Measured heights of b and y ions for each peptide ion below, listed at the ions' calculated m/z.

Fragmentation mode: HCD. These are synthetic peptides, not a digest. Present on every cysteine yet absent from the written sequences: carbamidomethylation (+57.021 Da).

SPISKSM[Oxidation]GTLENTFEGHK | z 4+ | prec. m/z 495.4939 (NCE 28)
147.113 = 59 (y1)
185.092 = 45 (b2)
298.176 = 21 (b3)
309.156 = 17 (y5(2+))
341.193 = 29 (y3)
359.680 = 7 (y6(2+))
416.701 = 10 (y7(2+))
453.223 = 8 (b9(2+))
470.236 = 99 (y4)
509.766 = 8 (b10(2+))
532.256 = 8 (y14(3+))
561.267 = 25 (y15(3+))
574.287 = 28 (b11(2+))
588.288 = 9 (y10(2+))
598.961 = 34 (y16(3+))
616.799 = 8 (y11(2+))
617.304 = 100 (y5)
631.308 = 53 (b12(2+))
631.312 = 53 (y17(3+))
681.832 = 10 (b13(2+))
718.352 = 35 (y6)
832.395 = 24 (y7)
841.396 = 9 (y15(2+))
961.437 = 7 (y8)
1018.524 = 16 (b10)

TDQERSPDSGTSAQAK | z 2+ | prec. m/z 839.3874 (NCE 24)
147.113 = 7 (y1)
218.150 = 21 (y2)
346.208 = 6 (y3)
602.799 = 7 (y12(2+))
717.316 = 6 (b6)
730.816 = 11 (b14(2+))
731.350 = 100 (y14(2+))
749.379 = 54 (y8)
766.335 = 23 (b15(2+))
929.396 = 50 (b8)
1048.491 = 6 (y11)
1332.566 = 9 (b13)

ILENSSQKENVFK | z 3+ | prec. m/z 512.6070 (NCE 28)
147.113 = 5 (y1)
197.128 = 1 (y3(2+))
227.175 = 14 (b2)
294.181 = 5 (y2)
356.218 = 1 (b3)
393.250 = 1 (y3)
490.264 = 1 (y8(2+))
533.780 = 4 (y9(2+))
572.286 = 1 (b10(2+))
590.801 = 15 (y10(2+))
621.820 = 1 (b11(2+))
636.335 = 3 (y5)
655.323 = 100 (y11(2+))
695.354 = 1 (b12(2+))
711.865 = 82 (y12(2+))
764.430 = 2 (y6)
892.489 = 1 (y7)
979.521 = 1 (y8)
1066.553 = 1 (y9)
1180.596 = 1 (y10)

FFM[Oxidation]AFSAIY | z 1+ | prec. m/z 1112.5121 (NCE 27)
295.144 = 6 (b2)
442.180 = 66 (b3)
513.217 = 100 (b4)
660.285 = 46 (b5)
747.317 = 22 (b6)
818.354 = 51 (b7)
931.438 = 23 (b8)

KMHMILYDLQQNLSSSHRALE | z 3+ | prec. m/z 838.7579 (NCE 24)
148.060 = 11 (y1)
199.104 = 3 (b3(2+))
260.143 = 12 (b2)
261.145 = 8 (y2)
397.202 = 25 (b3)
400.206 = 4 (y7(2+))
443.723 = 15 (y8(2+))
488.283 = 18 (y4)
500.265 = 13 (y9(2+))
516.754 = 19 (b8(2+))
528.242 = 25 (b4)
557.286 = 13 (y10(2+))
573.296 = 17 (b9(2+))
621.315 = 16 (y11(2+))
625.342 = 17 (y5)
637.325 = 37 (b10(2+))
641.326 = 33 (b5)
685.345 = 19 (y12(2+))
701.354 = 27 (b11(2+))
712.374 = 21 (y6)
741.887 = 29 (y13(2+))
754.410 = 25 (b6)
758.376 = 51 (b12(2+))
799.400 = 63 (y14(2+))
799.406 = 63 (y7)
814.918 = 44 (b13(2+))
858.434 = 20 (b14(2+))
880.932 = 26 (y15(2+))
886.438 = 100 (y8)
917.474 = 11 (b7)
937.474 = 42 (y16(2+))
994.016 = 41 (y17(2+))
999.522 = 25 (y9)
1032.500 = 19 (b8)
1059.536 = 38 (y18(2+))
1113.565 = 27 (y10)
1127.565 = 6 (b19(2+))
1128.066 = 31 (y19(2+))
1145.585 = 15 (b9)
1193.586 = 13 (y20(2+))
1241.623 = 15 (y11)
1273.643 = 11 (b10)

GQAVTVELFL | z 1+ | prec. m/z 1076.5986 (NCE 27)
186.087 = 6 (b2)
257.124 = 28 (b3)
279.170 = 9 (y2)
356.193 = 31 (b4)
392.254 = 6 (y3)
457.241 = 36 (b5)
556.309 = 48 (b6)
620.365 = 8 (y5)
685.352 = 60 (b7)
721.413 = 10 (y6)
798.436 = 100 (b8)
820.482 = 4 (y7)
945.504 = 75 (b9)

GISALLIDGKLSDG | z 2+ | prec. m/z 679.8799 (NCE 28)
171.113 = 18 (b2)
191.066 = 16 (y2)
258.145 = 16 (b3)
278.098 = 11 (y3)
329.182 = 48 (b4)
391.182 = 4 (y4)
442.266 = 62 (b5)
459.251 = 2 (y9(2+))
484.792 = 1 (b10(2+))
515.793 = 1 (y10(2+))
519.277 = 7 (y5)
555.350 = 45 (b6)
576.299 = 40 (y6)
584.850 = 1 (b12(2+))
594.827 = 1 (y12(2+))
642.364 = 2 (b13(2+))
668.434 = 12 (b7)
691.326 = 72 (y7)
783.461 = 4 (b8)
804.410 = 100 (y8)
840.483 = 2 (b9)
917.494 = 81 (y9)
968.578 = 4 (b10)
1030.578 = 25 (y10)
1081.662 = 12 (b11)
1101.615 = 7 (y11)
1168.694 = 8 (b12)
1188.647 = 13 (y12)

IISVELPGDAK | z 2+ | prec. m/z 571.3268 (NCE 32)
147.113 = 1 (y1)
218.150 = 11 (y2)
227.175 = 40 (b2)
244.129 = 1 (y5(2+))
314.207 = 10 (b3)
333.177 = 3 (y3)
390.198 = 2 (y4)
413.276 = 1 (b4)
414.727 = 1 (y8(2+))
458.243 = 1 (y9(2+))
487.251 = 100 (y5)
514.785 = 1 (y10(2+))
542.318 = 2 (b5)
600.335 = 21 (y6)
655.403 = 1 (b6)
729.378 = 22 (y7)
828.446 = 10 (y8)
915.478 = 76 (y9)
1028.562 = 5 (y10)

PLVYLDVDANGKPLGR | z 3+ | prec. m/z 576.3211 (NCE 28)
175.119 = 3 (y1)
211.144 = 78 (b2)
232.140 = 3 (y2)
310.213 = 30 (b3)
314.200 = 2 (y6(2+))
371.222 = 2 (y7(2+))
406.741 = 15 (y8(2+))
442.277 = 35 (y4)
464.254 = 4 (y9(2+))
473.276 = 8 (b4)
513.788 = 13 (y10(2+))
571.302 = 32 (y11(2+))
586.360 = 3 (b5)
627.394 = 5 (y6)
627.844 = 38 (y12(2+))
691.869 = 2 (b13(2+))
701.387 = 7 (b6)
709.375 = 94 (y13(2+))
741.437 = 5 (y7)
758.910 = 100 (y14(2+))
812.474 = 4 (y8)
815.452 = 25 (y15(2+))
915.482 = 3 (b8)
927.501 = 10 (y9)
1026.569 = 2 (y10)
1141.596 = 4 (y11)
1254.680 = 2 (y12)

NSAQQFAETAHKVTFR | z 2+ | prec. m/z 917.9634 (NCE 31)
175.119 = 23 (y1)
202.082 = 33 (b2)
273.119 = 37 (b3)
401.178 = 25 (b4)
423.235 = 52 (y3)
522.303 = 49 (y4)
529.237 = 27 (b5)
650.398 = 34 (y5)
717.878 = 29 (y12(2+))
781.907 = 13 (y13(2+))
787.457 = 41 (y6)
817.426 = 44 (y14(2+))
858.494 = 29 (y7)
860.942 = 34 (y15(2+))
959.542 = 63 (y8)
1088.585 = 60 (y9)
1159.622 = 100 (y10)
1306.690 = 77 (y11)
1434.749 = 41 (y12)

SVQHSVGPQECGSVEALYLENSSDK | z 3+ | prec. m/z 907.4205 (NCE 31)
147.113 = 8 (y1)
187.108 = 15 (b2)
262.140 = 11 (y2)
315.166 = 7 (b3)
349.172 = 15 (y3)
396.704 = 6 (b8(2+))
436.204 = 24 (y4)
452.225 = 16 (b4)
460.733 = 12 (b9(2+))
525.254 = 12 (b10(2+))
539.257 = 23 (b5)
550.247 = 50 (y5)
605.269 = 14 (b11(2+))
638.326 = 34 (b6)
679.289 = 58 (y6)
695.347 = 45 (b7)
792.373 = 78 (y7)
920.458 = 38 (b9)
955.437 = 100 (y8)
1021.486 = 7 (b19(2+))
1049.501 = 40 (b10)
1068.521 = 58 (y9)
1139.558 = 54 (y10)
1209.532 = 9 (b11)
1267.577 = 7 (y23(2+))
1268.600 = 54 (y11)
1353.585 = 11 (b13)
1367.669 = 18 (y12)
1454.701 = 6 (y13)
1511.722 = 7 (y14)

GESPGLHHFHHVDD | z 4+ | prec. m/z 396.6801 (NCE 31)
134.045 = 65 (y1)
187.071 = 100 (b2)
249.072 = 74 (y2)
437.539 = 92 (y11(3+))
453.696 = 32 (y7(2+))
485.199 = 49 (y4)
522.226 = 31 (y8(2+))
541.262 = 46 (b6)
607.279 = 82 (y10(2+))
622.258 = 31 (y5)
655.805 = 15 (y11(2+))
769.326 = 15 (y6)
906.385 = 33 (y7)

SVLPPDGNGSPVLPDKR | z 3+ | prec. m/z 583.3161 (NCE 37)
175.119 = 37 (y1)
187.108 = 45 (b2)
258.150 = 13 (y4(2+))
303.214 = 100 (y2)
314.692 = 2 (y5(2+))
412.753 = 8 (y7(2+))
515.294 = 47 (y4)
570.312 = 4 (y11(2+))
628.378 = 21 (y5)
676.352 = 16 (y13(2+))
724.878 = 47 (y14(2+))
727.446 = 7 (y6)
824.499 = 35 (y7)
968.552 = 4 (y9)
1082.595 = 3 (y10)
1139.617 = 6 (y11)
1254.644 = 8 (y12)
1351.696 = 2 (y13)